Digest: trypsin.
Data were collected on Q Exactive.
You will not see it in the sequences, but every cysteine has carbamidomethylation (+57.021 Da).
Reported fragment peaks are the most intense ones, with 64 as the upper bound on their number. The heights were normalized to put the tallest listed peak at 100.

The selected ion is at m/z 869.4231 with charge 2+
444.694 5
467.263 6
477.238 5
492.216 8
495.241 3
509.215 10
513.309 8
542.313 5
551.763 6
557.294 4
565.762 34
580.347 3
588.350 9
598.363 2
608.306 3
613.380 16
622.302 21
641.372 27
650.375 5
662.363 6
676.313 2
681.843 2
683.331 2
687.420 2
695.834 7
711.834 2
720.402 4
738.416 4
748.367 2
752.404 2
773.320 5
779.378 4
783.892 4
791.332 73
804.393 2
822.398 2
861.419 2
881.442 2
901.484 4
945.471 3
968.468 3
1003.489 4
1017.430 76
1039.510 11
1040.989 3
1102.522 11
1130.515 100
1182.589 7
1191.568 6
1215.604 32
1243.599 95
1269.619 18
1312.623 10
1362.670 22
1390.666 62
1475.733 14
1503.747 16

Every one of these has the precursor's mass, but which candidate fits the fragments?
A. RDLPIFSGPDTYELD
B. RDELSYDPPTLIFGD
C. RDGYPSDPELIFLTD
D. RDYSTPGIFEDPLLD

Option C: RDGYPSDPELIFLTD. Count the b and y ions that match: 2 for A, 0 for B, 14 for C and 0 for D.

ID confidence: 99%
Ion assignments: 444.694: b8^2, 477.238: y4-H2O, 492.216: b4, 495.241: y4, 509.215: b9^2, 565.762: b10^2, 622.302: b11^2, 676.313: b6, 695.834: b12^2, 773.320: b7-H2O, 791.332: b7, 1017.430: b9, 1102.522: a10, 1130.515: b10, 1215.604: a11, 1243.599: b11, 1362.670: a12, 1390.666: b12, 1503.747: b13